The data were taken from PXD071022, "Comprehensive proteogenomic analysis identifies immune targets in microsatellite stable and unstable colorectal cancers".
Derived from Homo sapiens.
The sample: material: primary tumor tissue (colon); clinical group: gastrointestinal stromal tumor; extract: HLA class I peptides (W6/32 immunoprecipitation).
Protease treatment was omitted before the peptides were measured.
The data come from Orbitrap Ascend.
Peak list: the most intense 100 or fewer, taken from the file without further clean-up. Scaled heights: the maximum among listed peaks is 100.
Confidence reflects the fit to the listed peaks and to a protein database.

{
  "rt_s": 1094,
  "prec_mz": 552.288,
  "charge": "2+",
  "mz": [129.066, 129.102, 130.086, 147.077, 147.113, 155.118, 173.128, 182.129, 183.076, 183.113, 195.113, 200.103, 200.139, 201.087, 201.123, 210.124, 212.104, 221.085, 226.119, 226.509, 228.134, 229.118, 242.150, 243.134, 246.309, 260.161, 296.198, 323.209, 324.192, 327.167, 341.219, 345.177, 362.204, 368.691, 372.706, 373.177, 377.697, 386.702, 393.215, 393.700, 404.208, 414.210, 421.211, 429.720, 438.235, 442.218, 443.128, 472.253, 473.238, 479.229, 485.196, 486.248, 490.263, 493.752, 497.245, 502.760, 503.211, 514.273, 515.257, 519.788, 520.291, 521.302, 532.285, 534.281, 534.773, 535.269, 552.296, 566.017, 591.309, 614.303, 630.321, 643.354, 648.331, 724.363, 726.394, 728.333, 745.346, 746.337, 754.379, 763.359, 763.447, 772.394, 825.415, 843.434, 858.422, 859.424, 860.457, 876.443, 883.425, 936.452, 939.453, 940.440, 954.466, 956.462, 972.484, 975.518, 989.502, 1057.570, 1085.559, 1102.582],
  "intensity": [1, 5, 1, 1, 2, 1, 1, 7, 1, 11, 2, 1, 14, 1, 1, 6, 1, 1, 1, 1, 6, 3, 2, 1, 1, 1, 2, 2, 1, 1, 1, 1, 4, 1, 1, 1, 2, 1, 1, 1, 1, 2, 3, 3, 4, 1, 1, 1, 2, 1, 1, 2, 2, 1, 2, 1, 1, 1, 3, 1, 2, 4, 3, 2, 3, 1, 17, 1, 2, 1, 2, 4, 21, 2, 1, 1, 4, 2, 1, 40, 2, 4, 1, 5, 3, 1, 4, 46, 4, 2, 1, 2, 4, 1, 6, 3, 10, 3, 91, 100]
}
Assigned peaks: y8 (876.443); y7 (763.359); y6 (648.331); a2 (200.139); b2-H2O (210.124); b2 (228.134); y1-H2O (129.102); y7-H2O (745.346); b4-H2O (438.235); y3 (362.204); y8-H2O^2+ (429.720); y9 (975.518); y4 (490.263); y7-NH3 (746.337); b3-H2O (323.209); y4-NH3 (473.238); y5 (591.309); y1 (147.113); y6-H2O (630.321); b9-NH3 (940.440); b7-H2O (724.363); b9-H2O (939.453); y1-NH3 (130.086); y7-H2O^2+ (373.177); b8-H2O (825.415); y4-H2O (472.253); b3 (341.219); y3-NH3 (345.177); b3-NH3 (324.192)
Putative peptide: QVIDGTQTNK
How sure: very high, 99%
Modified residues: none
Elemental formula: C45H78N14O18
Backbone bonds with an ion: 8 of 9
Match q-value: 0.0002
Neutral mass: 1102.561 Da
Order taken from the database: T8-N9
Apparently also in the isolation window: RQETKEAQL, charge 2, m/z 551.80; its peaks: y2 (260.161); b3 (414.210); b4 (515.257); b5 (643.354); b6 (772.394); b7 (843.434)